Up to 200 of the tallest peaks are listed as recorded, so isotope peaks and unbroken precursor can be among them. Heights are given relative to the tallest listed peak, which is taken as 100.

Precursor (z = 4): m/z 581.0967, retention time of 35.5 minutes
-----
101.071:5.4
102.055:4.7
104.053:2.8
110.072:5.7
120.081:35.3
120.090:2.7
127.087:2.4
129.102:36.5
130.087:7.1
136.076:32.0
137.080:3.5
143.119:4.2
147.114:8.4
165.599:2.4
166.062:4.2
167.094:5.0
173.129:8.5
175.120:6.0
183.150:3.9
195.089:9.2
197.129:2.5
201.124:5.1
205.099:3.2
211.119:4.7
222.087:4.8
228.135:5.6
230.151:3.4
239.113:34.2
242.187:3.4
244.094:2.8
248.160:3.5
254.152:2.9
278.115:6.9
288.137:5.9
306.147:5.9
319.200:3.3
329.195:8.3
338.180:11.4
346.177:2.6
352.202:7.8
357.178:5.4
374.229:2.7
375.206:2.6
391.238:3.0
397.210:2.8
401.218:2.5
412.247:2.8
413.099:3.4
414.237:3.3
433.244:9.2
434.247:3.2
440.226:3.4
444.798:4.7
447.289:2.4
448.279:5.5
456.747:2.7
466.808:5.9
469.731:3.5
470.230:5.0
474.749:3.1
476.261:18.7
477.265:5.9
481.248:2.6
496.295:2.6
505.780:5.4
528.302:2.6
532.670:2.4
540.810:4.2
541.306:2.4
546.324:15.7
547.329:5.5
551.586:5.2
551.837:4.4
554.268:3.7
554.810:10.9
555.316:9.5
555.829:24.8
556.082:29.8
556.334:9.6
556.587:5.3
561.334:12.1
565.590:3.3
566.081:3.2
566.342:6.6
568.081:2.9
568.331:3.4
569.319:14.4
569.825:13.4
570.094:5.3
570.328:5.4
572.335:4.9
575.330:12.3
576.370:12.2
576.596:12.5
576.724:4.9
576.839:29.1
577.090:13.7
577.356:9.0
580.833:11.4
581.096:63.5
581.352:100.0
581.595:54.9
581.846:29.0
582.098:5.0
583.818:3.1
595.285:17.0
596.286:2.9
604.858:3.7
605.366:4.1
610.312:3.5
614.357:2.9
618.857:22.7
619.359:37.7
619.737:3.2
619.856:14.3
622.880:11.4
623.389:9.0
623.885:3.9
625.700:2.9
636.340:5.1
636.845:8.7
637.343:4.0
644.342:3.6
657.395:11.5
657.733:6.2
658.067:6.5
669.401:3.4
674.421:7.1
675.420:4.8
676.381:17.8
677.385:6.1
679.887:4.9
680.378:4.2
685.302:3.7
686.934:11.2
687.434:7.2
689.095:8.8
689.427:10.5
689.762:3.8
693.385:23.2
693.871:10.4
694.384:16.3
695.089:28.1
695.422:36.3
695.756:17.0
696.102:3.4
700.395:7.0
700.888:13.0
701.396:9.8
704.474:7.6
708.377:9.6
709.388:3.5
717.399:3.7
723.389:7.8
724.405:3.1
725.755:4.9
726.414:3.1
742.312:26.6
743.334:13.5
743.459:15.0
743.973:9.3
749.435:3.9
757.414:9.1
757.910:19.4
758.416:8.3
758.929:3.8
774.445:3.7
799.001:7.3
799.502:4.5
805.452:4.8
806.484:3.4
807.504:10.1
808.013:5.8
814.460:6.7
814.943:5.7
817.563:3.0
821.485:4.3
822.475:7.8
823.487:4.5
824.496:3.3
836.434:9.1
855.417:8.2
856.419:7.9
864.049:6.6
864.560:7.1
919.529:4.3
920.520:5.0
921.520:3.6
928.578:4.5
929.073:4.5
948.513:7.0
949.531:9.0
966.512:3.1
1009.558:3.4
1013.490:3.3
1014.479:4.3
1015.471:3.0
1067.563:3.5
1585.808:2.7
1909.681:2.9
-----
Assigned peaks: 147.11 is y1 +K, 248.16 is y2 +T, 448.28 is y4 +LS, 576.37 is y5 +K, 704.47 is y6 +K, 817.56 is y7 +L, 444.80 is y8²⁺ +A, 566.34 is y10²⁺ +NE, 622.88 is y11²⁺ +I, 686.93 is y12²⁺ +K, 743.46 is y13²⁺ +L, 807.50 is y14²⁺ +Q, 864.05 is y15²⁺ +L, 928.58 is y16²⁺ +E, 657.40 is y17³⁺ +N, 695.09 is y18³⁺ +L, 239.11 is b2 +TH, 352.20 is b3 +L, 595.29 is b5 +NE, 708.38 is b6 +L, 836.43 is b7 +Q, 949.53 is b8 +L, 717.40 is b12²⁺, 725.76 is b19³⁺, 129.10 is y1-H2O, 130.09 is y1-NH3, 230.15 is y2-H2O, 799.00 is y14-NH3²⁺, 346.18 is b6-NH3²⁺, 211.12 is a2, 680.38 is a6, 921.52 is a8, 576.60 is p-H2O⁴⁺, 576.84 is p-NH3⁴⁺, 581.10 is p⁴⁺, 357.18 is int LNE, 101.07 is immonium Q, 102.06 is immonium E, 110.07 is immonium H, 577.09 is p-NH3⁴⁺ iso1, 581.35 is p⁴⁺ iso1, 596.29 is b5 iso1, 657.73 is y17³⁺ iso1, 658.07 is y17³⁺ iso2, 687.43 is y12²⁺ iso1, 695.42 is y18³⁺ iso1, 695.76 is y18³⁺ iso2, 799.50 is y14-NH3²⁺ iso1, 808.01 is y14²⁺ iso1, 929.07 is y16²⁺ iso1
Best match: THLNELQLKINEALKKLSTK
Est. probability: 0.99
Modifications: none
Bonds covered: 16 of 19
Species: Akkermansia muciniphila
Precursor neutral mass: 2320.358 Da
Likely also present: KLGDKRPAAEAVYNLFINATK (4+), giving 242.19 is b2, 319.20 is y3, 414.24 is b4, 433.24 is y4, 546.32 is y5, 806.48 is y7, 920.52 is y8

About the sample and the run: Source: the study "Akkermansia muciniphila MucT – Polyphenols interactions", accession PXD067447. Sample organism: Akkermansia muciniphila ATCC BAA-835. Digestion of the proteins employed trypsin. MS/MS on Orbitrap Exploris 480, fragmentation by HCD.